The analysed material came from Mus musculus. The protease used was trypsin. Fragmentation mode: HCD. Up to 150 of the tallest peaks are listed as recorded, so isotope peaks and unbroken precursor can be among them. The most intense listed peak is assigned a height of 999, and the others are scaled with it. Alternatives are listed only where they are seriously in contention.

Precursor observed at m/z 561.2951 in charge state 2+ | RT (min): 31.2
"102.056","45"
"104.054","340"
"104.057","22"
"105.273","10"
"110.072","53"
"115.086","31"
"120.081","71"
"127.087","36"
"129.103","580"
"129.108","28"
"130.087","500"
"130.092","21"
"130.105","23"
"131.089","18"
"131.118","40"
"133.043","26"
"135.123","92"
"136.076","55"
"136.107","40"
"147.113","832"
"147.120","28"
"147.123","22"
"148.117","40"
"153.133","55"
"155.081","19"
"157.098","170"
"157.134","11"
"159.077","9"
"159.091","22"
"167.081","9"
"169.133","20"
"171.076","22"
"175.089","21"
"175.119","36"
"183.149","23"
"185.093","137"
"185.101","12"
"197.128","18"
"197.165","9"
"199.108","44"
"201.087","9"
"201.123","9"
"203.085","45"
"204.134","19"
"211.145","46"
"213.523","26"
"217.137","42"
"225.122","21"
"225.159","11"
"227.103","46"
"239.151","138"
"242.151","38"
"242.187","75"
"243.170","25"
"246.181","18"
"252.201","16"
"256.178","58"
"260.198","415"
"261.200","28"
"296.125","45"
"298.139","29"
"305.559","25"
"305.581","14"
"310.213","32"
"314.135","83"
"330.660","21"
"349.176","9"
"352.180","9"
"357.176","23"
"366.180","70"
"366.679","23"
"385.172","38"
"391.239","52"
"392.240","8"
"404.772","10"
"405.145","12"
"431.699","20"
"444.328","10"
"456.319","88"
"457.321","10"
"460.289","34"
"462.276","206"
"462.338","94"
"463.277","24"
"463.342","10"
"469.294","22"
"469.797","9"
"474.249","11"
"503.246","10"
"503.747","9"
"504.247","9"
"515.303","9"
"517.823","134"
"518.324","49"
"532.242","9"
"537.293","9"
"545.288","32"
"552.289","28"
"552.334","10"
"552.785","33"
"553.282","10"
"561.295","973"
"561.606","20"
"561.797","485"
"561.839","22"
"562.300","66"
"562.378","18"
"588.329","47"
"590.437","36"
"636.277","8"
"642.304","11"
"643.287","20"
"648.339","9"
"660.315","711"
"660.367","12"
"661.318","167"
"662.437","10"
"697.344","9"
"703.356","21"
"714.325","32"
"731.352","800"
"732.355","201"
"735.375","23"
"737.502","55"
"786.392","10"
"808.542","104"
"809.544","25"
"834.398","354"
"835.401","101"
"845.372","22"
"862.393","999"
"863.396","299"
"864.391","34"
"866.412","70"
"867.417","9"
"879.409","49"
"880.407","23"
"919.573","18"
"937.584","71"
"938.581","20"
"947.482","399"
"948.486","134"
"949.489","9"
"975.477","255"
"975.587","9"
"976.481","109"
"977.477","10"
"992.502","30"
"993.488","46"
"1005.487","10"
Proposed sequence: VRMSADAMLK - 99%
Mods: none
Formula: C46H84N14O14S2
Calculated mass: 1120.5733 Da
Precursor error: +2.1 ppm
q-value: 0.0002
From protein: Troponin I, fast skeletal muscle (Tnni2, P13412)
Precursor neutral mass: 1120.576 Da
Order taken from the database: V1-R2
Peak annotations:
147.113  y_1
260.198  y_2
391.239  y_3
462.276  y_4
648.339  y_6
735.375  y_7
866.412  y_8
256.178  b_2
474.249  b_4
545.288  b_5
660.315  b_6
330.660  b_6^2
731.352  b_7
366.180  b_7^2
862.393  b_8
431.699  b_8^2
975.477  b_9
129.103  y_1-H2O
130.087  y_1-NH3
242.187  y_2-H2O
243.170  y_2-NH3
1005.487  y_9-NH3
503.246  y_9-NH3^2
239.151  b_2-NH3
642.304  b_6-H2O
643.287  b_6-NH3
714.325  b_7-NH3
357.176  b_7-H2O^2
845.372  b_8-NH3
703.356  a_7
834.398  a_8
947.482  a_9
552.289  precursor-H2O^2
552.785  precursor-NH3^2
561.295  precursor^2
159.077  internal SA
175.089  internal AM-CO
203.085  internal AM
405.145  internal MSAD
104.054  immonium M
131.089  y_1-NH3+i
148.117  y_1+i
261.200  y_2+i
366.679  b_7^2+i
392.240  y_3+i
463.277  y_4+i
503.747  y_9-NH3^2+i
504.247  y_9-NH3^2+2i
553.282  precursor-NH3^2+i
561.797  precursor^2+i
562.300  precursor^2+2i
661.318  b_6+i
732.355  b_7+i
835.401  a_8+i
863.396  b_8+i
864.391  b_8+2i
867.417  y_8+i
948.486  a_9+i
949.489  a_9+2i
976.481  b_9+i
977.477  b_9+2i